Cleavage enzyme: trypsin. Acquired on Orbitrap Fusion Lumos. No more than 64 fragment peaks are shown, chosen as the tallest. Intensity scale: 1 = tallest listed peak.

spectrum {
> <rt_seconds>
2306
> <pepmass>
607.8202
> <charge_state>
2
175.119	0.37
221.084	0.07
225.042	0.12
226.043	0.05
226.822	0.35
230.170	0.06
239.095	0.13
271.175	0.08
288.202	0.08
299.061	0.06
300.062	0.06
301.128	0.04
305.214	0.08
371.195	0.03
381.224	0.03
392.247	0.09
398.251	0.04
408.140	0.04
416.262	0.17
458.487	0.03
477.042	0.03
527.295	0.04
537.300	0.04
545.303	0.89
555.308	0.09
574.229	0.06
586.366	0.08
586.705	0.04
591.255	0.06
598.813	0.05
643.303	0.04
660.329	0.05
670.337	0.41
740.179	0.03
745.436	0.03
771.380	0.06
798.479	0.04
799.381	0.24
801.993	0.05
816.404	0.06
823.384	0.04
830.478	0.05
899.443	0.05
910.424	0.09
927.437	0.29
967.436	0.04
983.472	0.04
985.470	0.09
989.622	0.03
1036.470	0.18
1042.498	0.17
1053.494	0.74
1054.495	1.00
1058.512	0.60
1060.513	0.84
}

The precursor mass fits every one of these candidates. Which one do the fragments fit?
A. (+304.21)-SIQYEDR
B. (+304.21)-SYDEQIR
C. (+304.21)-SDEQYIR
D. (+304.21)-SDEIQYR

The answer is B. The number of matched b and y ions is 3 for A, 11 for B, 5 for C and 3 for D.

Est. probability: 0.99
Explained peaks: 175.12 y1 +R; 288.20 y2 +I; 416.26 y3 +Q; 545.30 y4 +E; 660.33 y5 +D; 823.38 y6 +Y; 392.25 b1 +(+304.21)-S; 555.31 b2 +Y; 670.34 b3 +D; 799.38 b4 +E; 927.44 b5 +Q; 271.18 y2-NH3; 398.25 y3-H2O; 527.30 y4-H2O; 643.30 y5-NH3; 537.30 b2-H2O; 771.38 a4; 899.44 a5; 598.81 parent-H2O++; 371.20 int. EQI; 408.14 int. YDE; 305.21 intact tag